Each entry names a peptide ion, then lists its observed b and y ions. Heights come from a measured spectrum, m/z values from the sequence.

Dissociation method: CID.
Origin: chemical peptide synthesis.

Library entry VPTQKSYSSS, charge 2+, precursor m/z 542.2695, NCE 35
193.082 2 y(2)
197.128 4 b(2)
280.114 2 y(3)
298.176 1 b(3)
393.685 3 y(7)(2+)
402.716 1 b(7)(2+)
426.235 9 b(4)
443.177 2 y(4)
444.209 7 y(8)(2+)
446.232 2 b(8)(2+)
489.748 6 b(9)(2+)
492.735 100 y(9)(2+)
530.209 16 y(5)
554.330 3 b(5)
641.362 4 b(6)
658.304 9 y(6)
786.363 7 y(7)
804.425 5 b(7)
887.411 19 y(8)
891.457 7 b(8)
978.489 1 b(9)
984.463 5 y(9)

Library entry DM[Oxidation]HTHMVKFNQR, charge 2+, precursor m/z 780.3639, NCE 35
400.129 8 b(3)
417.220 15 y(3)
501.176 15 b(4)
564.289 54 y(4)
580.803 15 y(9)(2+)
638.235 8 b(5)
649.333 54 y(10)(2+)
692.384 46 y(5)
693.308 23 b(11)(2+)
722.850 100 y(11)(2+)
769.276 23 b(6)
791.452 31 y(6)
868.344 15 b(7)
922.493 46 y(7)
996.439 15 b(8)
1059.552 62 y(8)
1160.599 31 y(9)

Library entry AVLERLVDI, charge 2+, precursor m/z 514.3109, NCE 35
171.113 7 b(2)
247.129 53 y(2)
284.197 8 b(3)
346.197 9 y(3)
372.716 2 y(6)(2+)
391.250 7 b(7)(2+)
413.239 6 b(4)
429.258 34 y(7)(2+)
448.764 49 b(8)(2+)
459.281 5 y(4)
478.792 13 y(8)(2+)
569.341 4 b(5)
615.382 6 y(5)
682.425 15 b(6)
744.425 11 y(6)
781.493 100 b(7)
857.509 35 y(7)
896.520 23 b(8)